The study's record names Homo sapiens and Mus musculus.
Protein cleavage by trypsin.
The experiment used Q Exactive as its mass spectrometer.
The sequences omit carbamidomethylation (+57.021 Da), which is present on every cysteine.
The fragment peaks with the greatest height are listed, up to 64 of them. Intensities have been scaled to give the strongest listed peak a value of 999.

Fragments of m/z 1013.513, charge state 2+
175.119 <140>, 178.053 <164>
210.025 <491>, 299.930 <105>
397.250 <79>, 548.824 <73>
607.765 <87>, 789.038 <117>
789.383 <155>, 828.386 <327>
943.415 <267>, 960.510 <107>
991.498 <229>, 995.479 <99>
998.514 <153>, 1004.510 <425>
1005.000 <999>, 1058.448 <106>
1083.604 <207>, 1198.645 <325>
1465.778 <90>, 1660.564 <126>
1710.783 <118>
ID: GLKTALVERDDFSSGTSSR, probable, 90%
PTMs: none; Chemical formula: C84H140N26O32; Share of listed intensity explained: 60%; Bonds covered: 5 of 18; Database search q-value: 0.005; Order not fixed by the main ion series: G1-E8, F12-S18
Annotated peaks:
175.119,y1+
607.765,y11++
828.386,y8+
943.415,y9+
1004.510,prec-H2O++
1005.000,prec-NH3++
1058.448,y10+
1083.604,b10+
1198.645,b11+
1710.783,y16-NH3+